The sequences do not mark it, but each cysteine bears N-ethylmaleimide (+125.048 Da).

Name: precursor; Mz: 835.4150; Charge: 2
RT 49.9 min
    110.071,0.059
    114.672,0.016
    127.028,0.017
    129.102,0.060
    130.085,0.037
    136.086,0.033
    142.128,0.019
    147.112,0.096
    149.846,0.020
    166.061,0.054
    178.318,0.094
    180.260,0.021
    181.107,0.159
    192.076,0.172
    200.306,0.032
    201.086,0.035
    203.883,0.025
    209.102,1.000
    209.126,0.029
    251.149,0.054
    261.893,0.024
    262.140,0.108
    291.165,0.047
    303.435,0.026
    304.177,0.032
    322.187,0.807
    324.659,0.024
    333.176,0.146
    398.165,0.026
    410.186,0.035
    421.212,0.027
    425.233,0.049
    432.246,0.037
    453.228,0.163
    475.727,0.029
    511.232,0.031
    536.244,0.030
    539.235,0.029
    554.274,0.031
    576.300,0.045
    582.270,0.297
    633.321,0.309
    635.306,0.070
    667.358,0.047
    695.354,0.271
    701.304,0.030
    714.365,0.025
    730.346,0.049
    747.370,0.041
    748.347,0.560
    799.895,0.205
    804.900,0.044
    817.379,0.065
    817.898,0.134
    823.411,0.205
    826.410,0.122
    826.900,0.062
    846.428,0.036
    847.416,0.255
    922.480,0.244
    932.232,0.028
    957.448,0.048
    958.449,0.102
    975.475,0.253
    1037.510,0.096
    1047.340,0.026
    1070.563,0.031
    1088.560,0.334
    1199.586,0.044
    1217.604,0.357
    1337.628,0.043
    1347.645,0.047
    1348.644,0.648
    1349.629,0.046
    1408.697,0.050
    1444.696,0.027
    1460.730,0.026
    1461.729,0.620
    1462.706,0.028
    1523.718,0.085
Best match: AHLMEIQVN[Deamidated]GGSVADK (confident)
Mods: deamidation on N9
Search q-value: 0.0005
Order taken from the database: G11-S12
Peak annotations: immonium H at 110.071, y1-18 at 129.102, y1-17 at 130.085, y1 at 147.112, a2 at 181.107, b2 at 209.102, internal HL at 251.149, y2 at 262.140, b3-18 at 304.177, b3 at 322.187, y3 at 333.176, a4 at 425.233, y4 at 432.246, b4 at 453.228, internal HLME at 511.232, a5 at 554.274, y6 at 576.300, b5 at 582.270, y7 at 633.321, a6 at 667.358, b6 at 695.354, y8 at 748.347, y15(2+) at 799.895, b7 at 823.411, prec-18(2+) at 826.410, prec-17(2+) at 826.900, y9 at 847.416, b8 at 922.480, y10-17 at 958.449, y10 at 975.475, b9 at 1037.510, y11 at 1088.560, y12-18 at 1199.586, y12 at 1217.604, y13 at 1348.644, b14 at 1408.697, y14-17 at 1444.696, y14 at 1461.729, b15 at 1523.718

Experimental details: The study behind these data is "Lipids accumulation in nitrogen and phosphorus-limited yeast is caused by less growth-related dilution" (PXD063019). The study's record names Yarrowia lipolytica and Rhodotorula toruloides. The sample: strain: IFO0880; material: cells; method: label-free data-dependent acquisition, Orbitrap Fusion Lumos. The protease used was trypsin. Fragmented by HCD.